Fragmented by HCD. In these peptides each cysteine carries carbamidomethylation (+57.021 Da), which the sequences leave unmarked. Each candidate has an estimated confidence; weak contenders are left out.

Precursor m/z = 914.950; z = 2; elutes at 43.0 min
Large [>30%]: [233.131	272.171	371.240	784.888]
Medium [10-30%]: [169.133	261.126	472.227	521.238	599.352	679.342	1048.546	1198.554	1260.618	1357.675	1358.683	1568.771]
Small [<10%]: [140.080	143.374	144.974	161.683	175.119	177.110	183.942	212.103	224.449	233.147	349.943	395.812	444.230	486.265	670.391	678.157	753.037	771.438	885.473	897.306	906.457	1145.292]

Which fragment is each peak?
175.12: y1
272.17: y2
371.24: y3
486.27: y4
599.35: y5
670.39: y6
771.44: y7
885.47: y8
1048.55: y9
1260.62: y11
1357.68: y12
679.34: y12²⁺
1568.77: y15
784.89: y15²⁺
261.13: b2
472.23: b5
233.13: a2
444.23: a5
212.10: internal PGG
521.24: internal PGGPPD
1358.68: y12 isotope

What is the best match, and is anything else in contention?
1) M[Oxidation]LPGGPPDYNTALDVPR (confident)

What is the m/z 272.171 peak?
The signal at m/z 272.171 corresponds to y2, namely the last 2 residues (PR), charge 1+.

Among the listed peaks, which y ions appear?
y1, y2, y3, y4, y5, y6, y7, y8, y9, y11, y12 and y15.

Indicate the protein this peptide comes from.
Exostosin-2 (EXT2, Q93063), residues 191 to 207.